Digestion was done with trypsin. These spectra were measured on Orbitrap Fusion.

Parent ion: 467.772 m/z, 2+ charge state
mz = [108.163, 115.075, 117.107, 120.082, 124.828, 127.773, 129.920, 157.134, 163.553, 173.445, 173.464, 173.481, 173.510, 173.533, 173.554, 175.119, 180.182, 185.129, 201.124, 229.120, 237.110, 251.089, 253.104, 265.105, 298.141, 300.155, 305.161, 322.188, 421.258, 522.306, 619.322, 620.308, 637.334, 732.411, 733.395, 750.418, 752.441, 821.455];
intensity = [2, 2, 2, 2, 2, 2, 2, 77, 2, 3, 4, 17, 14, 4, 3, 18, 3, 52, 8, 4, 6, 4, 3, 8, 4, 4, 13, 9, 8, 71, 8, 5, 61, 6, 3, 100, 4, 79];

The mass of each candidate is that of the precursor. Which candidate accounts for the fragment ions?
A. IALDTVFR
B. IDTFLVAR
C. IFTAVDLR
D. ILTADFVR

It's A: IALDTVFR.

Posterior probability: 0.99
Interpreted peaks: 120.082: F immonium, 157.134: a(2), 175.119: y(1), 185.129: b(2), 201.124: internal TV, 229.120: internal LD, 300.155: internal ALD, 305.161: y(2)-NH3, 322.188: y(2), 421.258: y(3), 522.306: y(4), 619.322: y(5)-H2O, 620.308: y(5)-NH3, 637.334: y(5), 732.411: y(6)-H2O, 733.395: y(6)-NH3, 750.418: y(6), 821.455: y(7)